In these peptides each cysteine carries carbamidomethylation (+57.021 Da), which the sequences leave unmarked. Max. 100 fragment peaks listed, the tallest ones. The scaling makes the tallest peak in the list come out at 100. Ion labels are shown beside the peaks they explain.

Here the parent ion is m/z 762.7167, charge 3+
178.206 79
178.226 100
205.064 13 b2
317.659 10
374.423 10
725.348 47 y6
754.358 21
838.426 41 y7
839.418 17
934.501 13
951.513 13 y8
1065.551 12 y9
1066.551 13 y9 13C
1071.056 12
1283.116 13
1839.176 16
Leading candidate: M[+15.9949]GTLFGELNK[+114.0429]NLINMGFTR
Conf.: 90%
Mods: oxidation on M1 and a diglycine remnant of ubiquitin on K10
Molecular formula: C99H160N28O30S2
Calculated monoisotopic mass: 2285.1297 Da
Matched intensity: 32%
Bonds covered: 5 of 18
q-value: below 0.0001
Protein match: Uncharacterized protein FAM241A (FAM241A, Q8N8J7)
Residues: 71-89

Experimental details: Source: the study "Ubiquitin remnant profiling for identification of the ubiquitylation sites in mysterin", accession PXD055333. The sample material stems from Homo sapiens. Sample conditions: strain: HEK293T; material: cells; genotype: mysterin ATPase mutant (K2426A/K2775A) overexpression; extract: K-ε-GG ubiquitin remnant peptide enrichment. Peptides were generated by digestion with trypsin. Acquisition details: instrument Orbitrap Fusion Lumos, fragmentation HCD.